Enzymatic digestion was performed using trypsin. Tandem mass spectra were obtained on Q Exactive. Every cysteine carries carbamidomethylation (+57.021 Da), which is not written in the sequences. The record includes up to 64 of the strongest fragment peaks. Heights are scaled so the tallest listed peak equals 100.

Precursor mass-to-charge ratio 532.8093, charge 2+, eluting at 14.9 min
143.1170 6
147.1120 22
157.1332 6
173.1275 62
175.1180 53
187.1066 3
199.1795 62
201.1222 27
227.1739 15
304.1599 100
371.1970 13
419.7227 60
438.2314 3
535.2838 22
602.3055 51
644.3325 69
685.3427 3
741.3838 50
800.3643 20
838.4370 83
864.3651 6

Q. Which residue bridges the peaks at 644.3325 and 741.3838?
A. Gap of 97.0513 observed, consistent with residue mass 97.0528 for proline (P).

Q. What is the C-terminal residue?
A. Arginine, symbol R.

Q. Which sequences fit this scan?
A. LLPPPKN[Deamidated]ER
Estimated confidence: almost certain
Other contenders: nothing close

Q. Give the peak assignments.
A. 304.1599 -> y2, 838.4370 -> y7, 644.3325 -> y5, 199.1795 -> a2, 419.7227 -> y7++, 175.1180 -> y1, 741.3838 -> y6, 535.2838 -> internal-PPPKN[Deamidated], 227.1739 -> b2, 371.1970 -> y6++, 438.2314 -> internal-PPKN[Deamidated]

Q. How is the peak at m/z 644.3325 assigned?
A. Assignment for m/z 644.3325: y5, i.e. the last 5 residues (PKNER), charge 1+.

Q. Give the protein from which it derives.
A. Protein LEG1 homolog (LEG1, Q6P5S2), residues 158 to 166.